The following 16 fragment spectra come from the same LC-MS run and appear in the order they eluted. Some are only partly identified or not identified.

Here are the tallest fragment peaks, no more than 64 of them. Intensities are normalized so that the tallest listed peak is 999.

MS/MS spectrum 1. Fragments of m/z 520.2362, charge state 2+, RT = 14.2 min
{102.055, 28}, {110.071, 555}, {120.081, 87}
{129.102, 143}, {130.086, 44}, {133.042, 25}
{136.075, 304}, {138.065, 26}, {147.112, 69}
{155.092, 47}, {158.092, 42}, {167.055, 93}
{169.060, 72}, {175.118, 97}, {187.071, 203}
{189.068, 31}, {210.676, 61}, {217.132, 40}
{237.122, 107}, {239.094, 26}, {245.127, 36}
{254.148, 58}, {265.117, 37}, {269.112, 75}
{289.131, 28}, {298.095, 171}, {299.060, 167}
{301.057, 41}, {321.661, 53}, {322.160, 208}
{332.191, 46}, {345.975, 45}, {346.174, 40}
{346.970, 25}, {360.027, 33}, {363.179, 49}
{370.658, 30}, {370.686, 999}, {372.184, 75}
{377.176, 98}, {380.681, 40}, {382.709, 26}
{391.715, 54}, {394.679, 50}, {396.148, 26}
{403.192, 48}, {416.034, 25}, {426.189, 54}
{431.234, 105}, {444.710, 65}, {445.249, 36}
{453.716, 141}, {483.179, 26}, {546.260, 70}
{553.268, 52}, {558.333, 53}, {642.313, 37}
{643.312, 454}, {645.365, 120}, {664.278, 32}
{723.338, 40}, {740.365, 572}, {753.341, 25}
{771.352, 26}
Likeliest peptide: no reliable match

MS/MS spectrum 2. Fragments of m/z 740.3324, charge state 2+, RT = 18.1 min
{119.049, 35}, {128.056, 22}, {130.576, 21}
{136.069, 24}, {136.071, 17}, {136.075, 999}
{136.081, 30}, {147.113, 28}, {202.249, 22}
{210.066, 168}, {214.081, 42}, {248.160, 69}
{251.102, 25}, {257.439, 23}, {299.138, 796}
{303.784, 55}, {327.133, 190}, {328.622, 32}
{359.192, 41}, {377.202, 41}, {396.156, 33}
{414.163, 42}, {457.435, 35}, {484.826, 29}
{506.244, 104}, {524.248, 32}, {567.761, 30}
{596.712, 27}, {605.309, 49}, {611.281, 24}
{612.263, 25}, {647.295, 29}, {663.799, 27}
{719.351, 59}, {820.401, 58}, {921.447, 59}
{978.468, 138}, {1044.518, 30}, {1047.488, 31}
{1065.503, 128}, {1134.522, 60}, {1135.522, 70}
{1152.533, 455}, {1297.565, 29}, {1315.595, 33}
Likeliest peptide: YYSSGTTNVEETK with an M+1 precursor
Estimated probability: 99%
Assigned peaks:
* 136.075 = Imm-Y
* 147.113 = y(1)
* 248.160 = y(2)
* 251.102 = int YS
* 299.138 = a(2)
* 327.133 = b(2)
* 359.192 = y(3)-H2O
* 377.202 = y(3)
* 396.156 = b(3)-H2O
* 414.163 = b(3)
* 506.244 = y(4)
* 524.248 = y(10)-H2O++
* 567.761 = y(11)-H2O++
* 605.309 = y(5)
* 719.351 = y(6)
* 820.401 = y(7)
* 921.447 = y(8)
* 978.468 = y(9)
* 1047.488 = y(10)-H2O
* 1065.503 = y(10)
* 1134.522 = y(11)-H2O
* 1135.522 = y(11)-H2O 13C
* 1152.533 = y(11)
* 1315.595 = y(12)

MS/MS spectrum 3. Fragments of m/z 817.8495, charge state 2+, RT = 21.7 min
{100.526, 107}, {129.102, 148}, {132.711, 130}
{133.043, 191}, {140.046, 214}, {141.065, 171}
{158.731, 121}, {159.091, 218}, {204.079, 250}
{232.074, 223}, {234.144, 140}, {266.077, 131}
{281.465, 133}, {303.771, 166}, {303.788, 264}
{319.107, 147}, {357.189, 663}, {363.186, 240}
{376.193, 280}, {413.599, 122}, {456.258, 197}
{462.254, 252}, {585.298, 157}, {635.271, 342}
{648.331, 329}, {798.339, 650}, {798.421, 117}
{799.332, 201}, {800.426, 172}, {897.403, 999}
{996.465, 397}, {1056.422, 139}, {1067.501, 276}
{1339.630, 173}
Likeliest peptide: C[+57.0215]ASTM[+15.9949]AVVYSGDSGGR with an M+1 precursor
Estimated probability: 99%
Assigned peaks:
* 133.043 = a(1)
* 204.079 = a(2)
* 232.074 = b(2)
* 319.107 = b(3)
* 376.193 = y(4)
* 635.271 = y(7)
* 798.339 = y(8)
* 897.403 = y(9)
* 996.465 = y(10)
* 1067.501 = y(11)

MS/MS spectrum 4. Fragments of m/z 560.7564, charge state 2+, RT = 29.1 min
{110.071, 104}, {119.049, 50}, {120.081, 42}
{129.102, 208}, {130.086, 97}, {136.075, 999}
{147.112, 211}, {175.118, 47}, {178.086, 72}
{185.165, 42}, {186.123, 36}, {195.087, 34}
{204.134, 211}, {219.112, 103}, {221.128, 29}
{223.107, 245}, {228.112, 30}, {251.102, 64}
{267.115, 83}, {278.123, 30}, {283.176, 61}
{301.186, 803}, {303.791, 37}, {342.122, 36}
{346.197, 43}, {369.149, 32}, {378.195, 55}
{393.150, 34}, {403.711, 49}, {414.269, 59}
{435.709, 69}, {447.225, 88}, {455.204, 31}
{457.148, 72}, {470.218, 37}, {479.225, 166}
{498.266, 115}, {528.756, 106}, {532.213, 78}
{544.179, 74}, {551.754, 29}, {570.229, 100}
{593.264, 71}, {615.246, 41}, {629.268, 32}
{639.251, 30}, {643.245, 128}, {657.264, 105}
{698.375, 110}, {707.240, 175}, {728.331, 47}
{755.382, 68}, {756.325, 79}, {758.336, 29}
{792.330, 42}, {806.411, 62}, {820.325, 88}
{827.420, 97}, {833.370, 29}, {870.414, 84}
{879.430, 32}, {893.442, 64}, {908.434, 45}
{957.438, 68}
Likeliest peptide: YSDGHM[+15.9949]IPGK
Estimated probability: 90%
Other candidates: YSDGH[+15.9949]MIPGK 10%
Assigned peaks for the leading candidate:
* 110.071 = Imm-H
* 129.102 = y(1)-H2O
* 130.086 = y(1)-NH3
* 136.075 = Imm-Y
* 147.112 = y(1)
* 186.123 = y(2)-H2O
* 195.087 = int GH
* 204.134 = y(2)
* 223.107 = a(2)
* 251.102 = b(2)
* 283.176 = y(3)-H2O
* 301.186 = y(3)
* 342.122 = int GHM[+15.9949]
* 346.197 = y(7)-CH4SO++
* 378.195 = y(7)++
* 403.711 = y(8)-CH4SO++
* 414.269 = y(4)
* 435.709 = y(8)++
* 447.225 = y(9)-CH4SO++
* 455.204 = int GHM[+15.9949]I
* 457.148 = int DGHM[+15.9949]
* 470.218 = y(9)-H2O++
* 479.225 = y(9)++
* 528.756 = precursor-CH4SO++
* 551.754 = precursor-H2O++
* 643.245 = b(6)-CH4SO
* 707.240 = b(6)
* 755.382 = y(7)
* 756.325 = b(7)-CH4SO
* 792.330 = a(7)
* 806.411 = y(8)-CH4SO
* 820.325 = b(7)
* 870.414 = y(8)
* 893.442 = y(9)-CH4SO
* 957.438 = y(9)

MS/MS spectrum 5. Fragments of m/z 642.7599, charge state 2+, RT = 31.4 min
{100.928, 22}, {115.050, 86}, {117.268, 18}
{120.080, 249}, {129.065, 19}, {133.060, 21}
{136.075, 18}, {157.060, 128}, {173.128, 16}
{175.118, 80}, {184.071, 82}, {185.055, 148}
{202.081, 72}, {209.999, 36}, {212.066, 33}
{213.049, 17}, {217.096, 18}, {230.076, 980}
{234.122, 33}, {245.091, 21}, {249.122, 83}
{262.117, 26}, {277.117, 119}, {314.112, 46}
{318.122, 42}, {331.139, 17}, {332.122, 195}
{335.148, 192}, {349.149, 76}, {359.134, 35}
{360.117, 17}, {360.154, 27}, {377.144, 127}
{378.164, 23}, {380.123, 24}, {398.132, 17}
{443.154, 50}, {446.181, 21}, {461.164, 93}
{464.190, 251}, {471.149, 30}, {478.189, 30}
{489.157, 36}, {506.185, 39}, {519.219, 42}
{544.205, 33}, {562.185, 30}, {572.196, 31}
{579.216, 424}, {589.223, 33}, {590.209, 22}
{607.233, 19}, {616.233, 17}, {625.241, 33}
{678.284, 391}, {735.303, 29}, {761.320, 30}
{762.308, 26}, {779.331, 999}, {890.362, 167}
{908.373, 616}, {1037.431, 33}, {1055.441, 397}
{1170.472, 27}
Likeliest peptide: NN[+0.9840]FETVEDC[+57.0215]R
Estimated probability: 80%
Other candidates: NN[+0.9840]FETVDEC[+57.0215]R 15%
Assigned peaks for the leading candidate:
* 120.080 = Imm-F
* 175.118 = y(1)
* 202.081 = a(2)
* 212.066 = b(2)-H2O
* 213.049 = b(2)-NH3
* 230.076 = b(2)
* 249.122 = int FE-CO
* 277.117 = int FE
* 318.122 = y(2)-NH3
* 335.148 = y(2)
* 349.149 = a(3)
* 359.134 = b(3)-H2O
* 360.117 = b(3)-NH3
* 360.154 = int FET-H2O
* 377.144 = b(3)
* 378.164 = int FET
* 446.181 = y(7)-NH3++
* 478.189 = a(4)
* 489.157 = b(4)-NH3
* 506.185 = b(4)
* 519.219 = y(8)-H2O++
* 562.185 = y(4)-NH3
* 579.216 = y(4)
* 589.223 = b(5)-H2O
* 590.209 = b(5)-NH3
* 607.233 = b(5)
* 678.284 = y(5)
* 761.320 = y(6)-H2O
* 762.308 = y(6)-NH3
* 779.331 = y(6)
* 890.362 = y(7)-H2O
* 908.373 = y(7)
* 1037.431 = y(8)-H2O
* 1055.441 = y(8)
* 1170.472 = y(9)

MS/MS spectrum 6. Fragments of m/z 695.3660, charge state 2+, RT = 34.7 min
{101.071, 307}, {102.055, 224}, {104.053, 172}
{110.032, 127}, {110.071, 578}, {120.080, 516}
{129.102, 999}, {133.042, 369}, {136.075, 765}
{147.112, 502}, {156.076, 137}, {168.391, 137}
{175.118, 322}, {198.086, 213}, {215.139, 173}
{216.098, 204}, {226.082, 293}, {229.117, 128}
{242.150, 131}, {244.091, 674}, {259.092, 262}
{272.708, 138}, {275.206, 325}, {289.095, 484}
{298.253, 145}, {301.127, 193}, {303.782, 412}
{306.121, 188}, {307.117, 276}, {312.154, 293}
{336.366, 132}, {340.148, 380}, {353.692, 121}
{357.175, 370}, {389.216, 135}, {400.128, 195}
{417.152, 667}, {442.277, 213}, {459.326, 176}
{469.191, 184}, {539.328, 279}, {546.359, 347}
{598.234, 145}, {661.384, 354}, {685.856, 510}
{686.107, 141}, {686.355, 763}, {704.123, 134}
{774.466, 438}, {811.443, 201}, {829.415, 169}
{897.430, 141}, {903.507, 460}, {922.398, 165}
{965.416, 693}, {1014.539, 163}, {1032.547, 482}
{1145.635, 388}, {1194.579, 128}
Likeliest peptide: QDIEELDSALKK with an M+1 precursor
Estimated probability: 99%
Assigned peaks:
* 101.071 = a(1)
* 102.055 = Imm-E
* 129.102 = y(1)-H2O
* 147.112 = y(1)
* 216.098 = a(2)
* 226.082 = b(2)-H2O
* 229.117 = int DI
* 244.091 = b(2)
* 259.092 = int EE
* 275.206 = y(2)
* 340.148 = b(3)-NH3
* 357.175 = b(3)
* 459.326 = y(4)
* 469.191 = b(4)-NH3
* 546.359 = y(5)
* 598.234 = b(5)-NH3
* 661.384 = y(6)
* 685.856 = precursor-H2O++
* 686.355 = precursor-NH3++
* 774.466 = y(7)
* 903.507 = y(8)
* 1014.539 = y(9)-H2O
* 1032.547 = y(9)
* 1145.635 = y(10)

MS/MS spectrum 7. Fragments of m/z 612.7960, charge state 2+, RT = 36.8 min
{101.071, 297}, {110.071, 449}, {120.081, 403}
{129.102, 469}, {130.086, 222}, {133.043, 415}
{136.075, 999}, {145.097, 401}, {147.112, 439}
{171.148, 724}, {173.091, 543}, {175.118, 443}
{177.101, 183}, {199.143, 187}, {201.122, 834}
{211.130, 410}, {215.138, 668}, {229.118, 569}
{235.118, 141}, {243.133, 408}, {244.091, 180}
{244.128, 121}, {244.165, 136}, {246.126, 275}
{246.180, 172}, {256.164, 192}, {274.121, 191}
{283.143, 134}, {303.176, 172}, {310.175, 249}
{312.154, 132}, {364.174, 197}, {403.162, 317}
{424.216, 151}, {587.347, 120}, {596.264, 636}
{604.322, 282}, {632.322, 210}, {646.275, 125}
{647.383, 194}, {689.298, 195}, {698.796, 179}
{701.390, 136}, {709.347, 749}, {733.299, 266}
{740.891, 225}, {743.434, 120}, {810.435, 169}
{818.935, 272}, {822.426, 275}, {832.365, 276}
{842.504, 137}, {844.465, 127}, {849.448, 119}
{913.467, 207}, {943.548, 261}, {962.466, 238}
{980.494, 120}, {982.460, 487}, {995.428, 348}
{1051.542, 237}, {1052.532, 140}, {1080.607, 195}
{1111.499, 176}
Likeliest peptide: IEC[+57.0215]ILGN[+0.9840]NYK
Estimated probability: 95%
Assigned peaks:
* 129.102 = y(1)-H2O
* 130.086 = y(1)-NH3
* 133.043 = Imm-C(cam)
* 136.075 = Imm-Y
* 147.112 = y(1)
* 215.138 = a(2)
* 243.133 = b(2)
* 310.175 = y(2)
* 403.162 = b(3)
* 424.216 = y(3)
* 596.264 = y(5)
* 709.347 = y(6)
* 822.426 = y(7)
* 982.460 = y(8)
* 1111.499 = y(9)

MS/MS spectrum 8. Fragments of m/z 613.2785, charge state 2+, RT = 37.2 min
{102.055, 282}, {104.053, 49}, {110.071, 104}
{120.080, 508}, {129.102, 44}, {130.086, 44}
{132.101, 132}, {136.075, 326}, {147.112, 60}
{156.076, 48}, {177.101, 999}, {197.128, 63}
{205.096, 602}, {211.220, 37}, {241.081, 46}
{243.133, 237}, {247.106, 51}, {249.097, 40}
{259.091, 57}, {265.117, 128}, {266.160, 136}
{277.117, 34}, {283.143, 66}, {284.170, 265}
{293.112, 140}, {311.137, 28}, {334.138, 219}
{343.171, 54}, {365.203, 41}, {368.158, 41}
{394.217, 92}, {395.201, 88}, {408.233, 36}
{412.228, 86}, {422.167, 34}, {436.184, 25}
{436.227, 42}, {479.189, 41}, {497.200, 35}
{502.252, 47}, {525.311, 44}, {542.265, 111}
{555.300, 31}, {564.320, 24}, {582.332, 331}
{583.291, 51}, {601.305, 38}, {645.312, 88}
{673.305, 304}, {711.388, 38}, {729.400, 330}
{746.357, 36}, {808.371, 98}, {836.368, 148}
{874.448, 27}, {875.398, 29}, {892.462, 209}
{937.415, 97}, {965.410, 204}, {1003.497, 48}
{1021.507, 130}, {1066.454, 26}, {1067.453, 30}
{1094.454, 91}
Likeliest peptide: RADQAMYEEL
Estimated probability: 99%
Assigned peaks:
* 102.055 = Imm-E
* 104.053 = Imm-M
* 132.101 = y(1)
* 136.075 = Imm-Y
* 243.133 = y(2)-H2O
* 343.171 = b(3)
* 542.265 = b(5)
* 645.312 = a(6)
* 673.305 = b(6)
* 808.371 = a(7)
* 836.368 = b(7)
* 937.415 = a(8)
* 965.410 = b(8)
* 1066.454 = a(9)
* 1067.453 = a(9) 13C
* 1094.454 = b(9)

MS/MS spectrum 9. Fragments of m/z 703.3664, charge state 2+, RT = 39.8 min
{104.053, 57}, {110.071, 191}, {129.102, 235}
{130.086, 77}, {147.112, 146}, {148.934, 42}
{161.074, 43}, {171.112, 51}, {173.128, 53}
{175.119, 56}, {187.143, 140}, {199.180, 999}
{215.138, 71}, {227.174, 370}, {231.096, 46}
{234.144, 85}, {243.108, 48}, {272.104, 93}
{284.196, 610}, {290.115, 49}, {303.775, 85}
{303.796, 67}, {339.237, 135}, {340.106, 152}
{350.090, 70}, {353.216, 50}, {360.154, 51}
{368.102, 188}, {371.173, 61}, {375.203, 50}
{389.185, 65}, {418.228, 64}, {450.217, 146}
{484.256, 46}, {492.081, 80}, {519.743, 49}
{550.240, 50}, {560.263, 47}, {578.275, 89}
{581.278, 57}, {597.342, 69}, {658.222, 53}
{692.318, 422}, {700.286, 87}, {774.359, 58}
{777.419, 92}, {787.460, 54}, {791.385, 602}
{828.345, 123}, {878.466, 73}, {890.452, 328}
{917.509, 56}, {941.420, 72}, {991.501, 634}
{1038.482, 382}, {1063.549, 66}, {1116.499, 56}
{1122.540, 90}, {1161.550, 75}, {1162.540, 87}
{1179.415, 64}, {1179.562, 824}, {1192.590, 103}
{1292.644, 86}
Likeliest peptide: no reliable match

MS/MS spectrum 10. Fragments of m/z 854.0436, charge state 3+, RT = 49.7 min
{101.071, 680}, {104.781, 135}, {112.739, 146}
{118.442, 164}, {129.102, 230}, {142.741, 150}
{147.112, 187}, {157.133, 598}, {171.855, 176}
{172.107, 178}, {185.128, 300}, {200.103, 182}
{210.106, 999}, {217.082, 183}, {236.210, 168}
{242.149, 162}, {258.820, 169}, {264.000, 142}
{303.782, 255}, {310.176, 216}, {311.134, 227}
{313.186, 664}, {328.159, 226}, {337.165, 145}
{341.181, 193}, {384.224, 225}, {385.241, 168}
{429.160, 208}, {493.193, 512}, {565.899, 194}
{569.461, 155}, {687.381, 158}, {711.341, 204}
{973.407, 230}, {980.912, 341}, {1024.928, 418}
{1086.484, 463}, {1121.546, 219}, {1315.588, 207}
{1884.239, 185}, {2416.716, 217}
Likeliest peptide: AIQAQSPDTDMSEVIDM[+15.9949]HTYYK with an M+1 precursor
Estimated probability: 60%
Other candidates: AIQAQ[+0.9840]SPDTDMSEVIDM[+15.9949]HTYYK 30%
Assigned peaks for the leading candidate:
* 101.071 = Imm-Q
* 129.102 = y(1)-H2O
* 147.112 = y(1)
* 157.133 = a(2)
* 185.128 = b(2)
* 310.176 = y(2)
* 313.186 = b(3)
* 328.159 = int QAQ
* 384.224 = b(4)
* 429.160 = int PDTD
* 711.341 = y(5)
* 973.407 = y(7)
* 980.912 = y(16)++
* 1086.484 = y(8)

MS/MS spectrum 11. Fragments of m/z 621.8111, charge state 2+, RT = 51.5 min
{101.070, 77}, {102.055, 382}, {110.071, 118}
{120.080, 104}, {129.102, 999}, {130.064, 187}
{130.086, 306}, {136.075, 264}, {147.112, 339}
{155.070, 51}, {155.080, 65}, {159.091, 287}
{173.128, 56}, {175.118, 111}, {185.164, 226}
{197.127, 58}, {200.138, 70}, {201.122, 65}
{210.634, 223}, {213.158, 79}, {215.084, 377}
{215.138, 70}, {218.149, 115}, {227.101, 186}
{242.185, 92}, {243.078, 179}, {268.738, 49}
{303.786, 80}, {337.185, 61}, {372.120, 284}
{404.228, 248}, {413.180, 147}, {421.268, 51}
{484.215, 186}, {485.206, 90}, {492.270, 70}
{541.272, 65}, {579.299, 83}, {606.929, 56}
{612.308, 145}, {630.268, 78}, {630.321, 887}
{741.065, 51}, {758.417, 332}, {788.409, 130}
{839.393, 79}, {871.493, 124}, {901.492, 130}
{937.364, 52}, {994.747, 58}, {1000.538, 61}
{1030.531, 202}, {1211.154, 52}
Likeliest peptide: C[+39.9949]VEIKPEWAK
Estimated probability: 75%
Assigned peaks:
* 102.055 = Imm-E
* 129.102 = y(1)-H2O
* 130.086 = y(1)-NH3
* 147.112 = y(1)
* 159.091 = Imm-W
* 200.138 = y(2)-H2O
* 201.122 = y(2)-NH3
* 215.084 = a(2)
* 218.149 = y(2)
* 227.101 = int PE
* 242.185 = int IK
* 243.078 = b(2)
* 372.120 = b(3)
* 404.228 = y(3)
* 413.180 = int PEW
* 484.215 = int PEWA
* 485.206 = b(4)
* 541.272 = int KPEW
* 612.308 = y(5)-H2O
* 630.321 = y(5)
* 758.417 = y(6)
* 839.393 = b(7)
* 871.493 = y(7)
* 1000.538 = y(8)

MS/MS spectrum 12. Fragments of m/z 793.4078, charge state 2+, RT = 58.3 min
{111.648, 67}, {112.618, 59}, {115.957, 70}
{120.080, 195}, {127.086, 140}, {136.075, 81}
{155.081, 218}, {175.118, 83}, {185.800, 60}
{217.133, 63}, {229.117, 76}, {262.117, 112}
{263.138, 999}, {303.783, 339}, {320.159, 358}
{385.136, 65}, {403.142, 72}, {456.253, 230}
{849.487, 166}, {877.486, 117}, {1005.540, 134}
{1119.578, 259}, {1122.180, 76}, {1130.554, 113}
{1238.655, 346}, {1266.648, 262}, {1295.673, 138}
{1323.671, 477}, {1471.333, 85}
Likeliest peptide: VEARPPNIQNFGPF
Estimated probability: 99%
Assigned peaks:
* 120.080 = Imm-F
* 127.086 = int GP-CO
* 155.081 = int GP
* 229.117 = b(2)
* 262.117 = int NF
* 263.138 = y(2)
* 320.159 = y(3)
* 456.253 = b(4)
* 849.487 = a(8)
* 877.486 = b(8)
* 1005.540 = b(9)
* 1119.578 = b(10)
* 1130.554 = y(10)
* 1238.655 = a(11)
* 1266.648 = b(11)
* 1295.673 = a(12)
* 1323.671 = b(12)

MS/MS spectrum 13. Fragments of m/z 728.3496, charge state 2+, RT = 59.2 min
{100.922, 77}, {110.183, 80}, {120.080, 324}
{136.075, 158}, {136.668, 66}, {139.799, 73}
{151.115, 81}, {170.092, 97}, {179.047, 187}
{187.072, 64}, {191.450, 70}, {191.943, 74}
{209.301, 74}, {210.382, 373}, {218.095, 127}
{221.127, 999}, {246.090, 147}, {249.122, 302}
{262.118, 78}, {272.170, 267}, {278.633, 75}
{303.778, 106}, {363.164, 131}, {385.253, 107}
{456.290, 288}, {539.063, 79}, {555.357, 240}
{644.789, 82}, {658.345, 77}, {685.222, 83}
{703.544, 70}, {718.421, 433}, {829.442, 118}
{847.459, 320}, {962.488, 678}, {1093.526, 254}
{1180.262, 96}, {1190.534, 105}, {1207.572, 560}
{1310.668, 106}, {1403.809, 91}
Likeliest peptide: unknown

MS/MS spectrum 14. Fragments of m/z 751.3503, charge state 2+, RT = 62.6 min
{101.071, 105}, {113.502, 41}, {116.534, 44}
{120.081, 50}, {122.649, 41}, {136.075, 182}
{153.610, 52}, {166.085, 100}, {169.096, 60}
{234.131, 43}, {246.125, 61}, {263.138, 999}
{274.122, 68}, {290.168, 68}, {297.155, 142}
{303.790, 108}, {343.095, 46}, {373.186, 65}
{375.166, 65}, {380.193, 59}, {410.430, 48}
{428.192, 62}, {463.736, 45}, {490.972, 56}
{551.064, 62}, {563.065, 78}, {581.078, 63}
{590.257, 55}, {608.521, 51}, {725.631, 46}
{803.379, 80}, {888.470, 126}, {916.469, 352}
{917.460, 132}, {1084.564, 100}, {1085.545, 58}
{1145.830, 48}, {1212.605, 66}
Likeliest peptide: C[+57.0215]LTASGISGTYQPF
Estimated probability: 85%
Assigned peaks:
* 101.071 = Imm-Q
* 120.081 = Imm-F
* 136.075 = Imm-Y
* 166.085 = y(1)
* 246.125 = a(2)
* 263.138 = y(2)
* 274.122 = b(2)
* 373.186 = y(3)-H2O
* 375.166 = b(3)
* 428.192 = b(4)-H2O
* 590.257 = b(6)

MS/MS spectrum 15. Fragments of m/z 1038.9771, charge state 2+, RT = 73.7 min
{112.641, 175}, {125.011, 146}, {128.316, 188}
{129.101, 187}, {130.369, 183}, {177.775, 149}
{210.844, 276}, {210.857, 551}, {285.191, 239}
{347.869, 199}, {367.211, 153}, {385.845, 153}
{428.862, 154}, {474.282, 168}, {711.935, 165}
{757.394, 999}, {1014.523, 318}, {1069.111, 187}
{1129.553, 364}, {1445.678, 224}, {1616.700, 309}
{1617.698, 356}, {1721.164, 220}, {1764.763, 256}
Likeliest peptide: GVGVFGDDAEDSGIPADIWR with an M+1 precursor
Estimated probability: 90%
Assigned peaks:
* 129.101 = a(2)
* 474.282 = y(3)
* 757.394 = y(6)
* 1014.523 = y(9)
* 1129.553 = y(10)
* 1616.700 = y(15)
* 1617.698 = y(15) 13C

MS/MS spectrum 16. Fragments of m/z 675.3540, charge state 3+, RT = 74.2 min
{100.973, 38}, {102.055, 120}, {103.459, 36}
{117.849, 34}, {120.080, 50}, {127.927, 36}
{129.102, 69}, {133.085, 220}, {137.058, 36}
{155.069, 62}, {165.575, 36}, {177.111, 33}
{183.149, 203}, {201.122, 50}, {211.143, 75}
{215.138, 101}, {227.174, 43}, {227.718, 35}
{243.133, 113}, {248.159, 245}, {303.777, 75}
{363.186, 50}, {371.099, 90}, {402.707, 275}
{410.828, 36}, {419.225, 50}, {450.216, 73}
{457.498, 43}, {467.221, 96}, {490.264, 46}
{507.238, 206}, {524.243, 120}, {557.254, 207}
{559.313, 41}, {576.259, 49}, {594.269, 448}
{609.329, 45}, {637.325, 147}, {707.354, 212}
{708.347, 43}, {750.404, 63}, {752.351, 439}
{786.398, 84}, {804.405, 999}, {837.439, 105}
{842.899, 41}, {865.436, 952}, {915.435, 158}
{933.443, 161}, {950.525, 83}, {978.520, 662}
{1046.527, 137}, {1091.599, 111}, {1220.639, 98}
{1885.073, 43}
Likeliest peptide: no reliable match

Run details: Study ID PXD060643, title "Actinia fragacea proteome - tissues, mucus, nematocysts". Species of origin: Actinia fragacea. Digest: trypsin. Peptides were fragmented with HCD and the spectra were recorded on Q Exactive HF.